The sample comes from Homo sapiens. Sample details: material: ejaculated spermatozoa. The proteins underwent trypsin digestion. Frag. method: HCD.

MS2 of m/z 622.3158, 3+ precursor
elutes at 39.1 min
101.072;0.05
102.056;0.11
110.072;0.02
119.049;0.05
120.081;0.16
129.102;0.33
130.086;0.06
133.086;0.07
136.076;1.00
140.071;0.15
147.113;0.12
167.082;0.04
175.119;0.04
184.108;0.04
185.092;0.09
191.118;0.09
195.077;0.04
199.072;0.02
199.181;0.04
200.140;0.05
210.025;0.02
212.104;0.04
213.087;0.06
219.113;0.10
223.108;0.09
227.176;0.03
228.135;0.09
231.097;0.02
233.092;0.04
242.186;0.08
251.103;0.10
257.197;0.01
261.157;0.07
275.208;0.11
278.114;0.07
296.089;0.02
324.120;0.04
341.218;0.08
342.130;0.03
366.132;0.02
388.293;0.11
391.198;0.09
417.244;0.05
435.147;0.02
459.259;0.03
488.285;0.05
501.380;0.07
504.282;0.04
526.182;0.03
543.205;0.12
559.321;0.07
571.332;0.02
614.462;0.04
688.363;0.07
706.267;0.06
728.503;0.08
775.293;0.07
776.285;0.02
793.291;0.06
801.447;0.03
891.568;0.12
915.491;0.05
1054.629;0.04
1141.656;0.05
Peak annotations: y1 +K = 147.113, y2 +K = 275.208, y3 +L = 388.293, y4 +I = 501.380, y5 +L = 614.462, y6 +N = 728.503, y7 +Y = 891.568, y8 +Y = 1054.629, y9 +S = 1141.656, y9 2+ = 571.332, y1-H2O = 129.102, y1-NH3 = 130.086, y2-H2O = 257.197, b2-H2O = 212.104, b2-NH3 = 213.087, b3-NH3 = 342.130, b5-H2O = 543.205, b6-H2O = 706.267, a1 = 101.072, int(LI-CO) = 199.181, int(NL-CO) = 200.140, int(YS-CO) = 223.108, int(LI) = 227.176, int(NL) = 228.135, int(TE) = 231.097, int(YS-H2O) = 233.092, int(LK) = 242.186, int(YS) = 251.103, int(YN) = 278.114, int(NLI) = 341.218, int(SDY) = 366.132, int(YNL) = 391.198, int(YNLI) = 504.282, imm E = 102.056, imm Y = 136.076
Call: QTESDYSYYNLILKK (0.99)
Modified residues: none; Molecular formula: C85H129N19O28; Calculated monoisotopic mass: 1863.9254 Da; Bonds covered: 9 of 14; From protein: UDP-glucose:glycoprotein glucosyltransferase 2 (UGGT2, Q9NYU1); Taxon: Homo sapiens